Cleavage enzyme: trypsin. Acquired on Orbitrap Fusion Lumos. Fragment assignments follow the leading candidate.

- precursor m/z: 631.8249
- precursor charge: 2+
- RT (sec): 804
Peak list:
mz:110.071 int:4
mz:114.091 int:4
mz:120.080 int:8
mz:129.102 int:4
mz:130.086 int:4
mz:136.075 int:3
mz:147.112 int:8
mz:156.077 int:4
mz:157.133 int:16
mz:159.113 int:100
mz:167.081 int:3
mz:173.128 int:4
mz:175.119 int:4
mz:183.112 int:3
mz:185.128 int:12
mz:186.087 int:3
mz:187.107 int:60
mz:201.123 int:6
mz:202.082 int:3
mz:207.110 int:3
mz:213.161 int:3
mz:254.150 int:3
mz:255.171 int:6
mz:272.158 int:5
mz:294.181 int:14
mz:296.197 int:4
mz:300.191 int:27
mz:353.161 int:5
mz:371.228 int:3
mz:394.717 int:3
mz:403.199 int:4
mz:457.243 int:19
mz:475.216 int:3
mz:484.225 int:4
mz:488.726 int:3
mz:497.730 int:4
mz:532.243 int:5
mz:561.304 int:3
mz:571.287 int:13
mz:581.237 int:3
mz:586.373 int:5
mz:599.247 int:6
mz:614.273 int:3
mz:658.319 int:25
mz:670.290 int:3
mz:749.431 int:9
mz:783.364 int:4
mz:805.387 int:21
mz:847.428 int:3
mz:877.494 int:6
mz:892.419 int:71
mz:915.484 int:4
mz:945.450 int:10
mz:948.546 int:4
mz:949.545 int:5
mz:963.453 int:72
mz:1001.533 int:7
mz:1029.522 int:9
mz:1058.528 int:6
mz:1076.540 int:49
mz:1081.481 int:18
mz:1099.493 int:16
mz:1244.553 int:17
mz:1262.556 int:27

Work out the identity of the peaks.
ion	m/z
y1 +K	147.11
y2 +F	294.18
y3 +Y	457.24
y4 +N	571.29
y5 +S	658.32
y6 +F	805.39
y6^2+	403.20
y7 +S	892.42
y8 +A	963.45
y9 +L	1076.54
b2 +SV	187.11
b3 +L	300.19
b4 +A	371.23
y1-H2O	129.10
y1-NH3	130.09
y8-H2O	945.45
y9-H2O	1058.53
a2	159.11
int(LA-CO)	157.13
int(LA)	185.13
int(SN)	202.08
int(VL)	213.16
int(LAS-H2O)	254.15
int(LAS)	272.16
imm(F)	120.08
imm(Y)	136.08

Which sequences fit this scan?
SVLASFSNYFK (0.99)

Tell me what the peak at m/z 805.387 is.
Ion y6 is the peak at m/z 805.387: the last 6 residues (FSNYFK), charge 1+.

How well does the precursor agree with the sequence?
Error +0.8 ppm vs. calculated m/z 631.8244.

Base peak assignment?
The signal at m/z 159.113 corresponds to a2, namely the first 2 residues (SV), charge 1+, minus CO.

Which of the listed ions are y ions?
y1, y2, y3, y4, y5, y6, y7, y8 and y9.